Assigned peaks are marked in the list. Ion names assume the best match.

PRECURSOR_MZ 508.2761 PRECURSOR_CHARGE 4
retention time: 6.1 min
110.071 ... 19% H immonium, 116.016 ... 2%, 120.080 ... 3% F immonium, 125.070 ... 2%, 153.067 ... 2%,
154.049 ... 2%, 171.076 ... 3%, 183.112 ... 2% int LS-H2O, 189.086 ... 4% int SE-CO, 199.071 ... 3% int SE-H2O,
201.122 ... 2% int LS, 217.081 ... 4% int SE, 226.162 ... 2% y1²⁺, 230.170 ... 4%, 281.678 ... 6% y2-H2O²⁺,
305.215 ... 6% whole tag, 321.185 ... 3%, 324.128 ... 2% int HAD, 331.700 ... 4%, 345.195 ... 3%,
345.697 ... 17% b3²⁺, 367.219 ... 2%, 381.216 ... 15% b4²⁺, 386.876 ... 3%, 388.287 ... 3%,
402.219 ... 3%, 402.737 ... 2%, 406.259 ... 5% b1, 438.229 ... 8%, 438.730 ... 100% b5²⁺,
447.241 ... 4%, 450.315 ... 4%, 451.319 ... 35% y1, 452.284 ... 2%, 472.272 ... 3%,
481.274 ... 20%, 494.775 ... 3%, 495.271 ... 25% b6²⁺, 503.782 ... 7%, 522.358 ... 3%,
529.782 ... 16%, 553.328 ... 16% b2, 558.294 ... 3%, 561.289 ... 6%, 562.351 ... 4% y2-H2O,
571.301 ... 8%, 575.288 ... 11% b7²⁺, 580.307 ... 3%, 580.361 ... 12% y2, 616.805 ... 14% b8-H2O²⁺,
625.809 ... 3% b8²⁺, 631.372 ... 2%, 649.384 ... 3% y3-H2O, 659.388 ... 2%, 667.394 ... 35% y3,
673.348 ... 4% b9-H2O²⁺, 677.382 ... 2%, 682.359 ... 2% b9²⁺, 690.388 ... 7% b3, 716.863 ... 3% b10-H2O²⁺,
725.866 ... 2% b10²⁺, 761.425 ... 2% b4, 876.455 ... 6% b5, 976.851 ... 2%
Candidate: [TMTpro]-TFHADIC[Carbamidomethyl]TLSEK[TMTpro] (almost certain, 99%)
Mods: a TMTpro tag on the N-terminus, carbamidomethylation on C7 and a TMTpro tag on K12
Elemental formula: C77[13C]14H146N18[15N]4O27S
Calculated mass: 2029.0800 Da
Bond coverage: 11 of 11
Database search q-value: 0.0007
Source protein: Albumin (ALB, P02768)
Position in protein: 532-543
Residues whose order the peaks leave open: none

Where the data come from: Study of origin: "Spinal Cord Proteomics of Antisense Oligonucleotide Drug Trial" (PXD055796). This sample is of Homo sapiens origin. Conditions of this sample: run type: fraction series; material: spinal cord tissue; extract: high-pH reversed-phase peptide fraction; fraction: 86. Digestion enzyme: trypsin. The measurements used Orbitrap Astral as the mass spectrometer and HCD for fragmentation.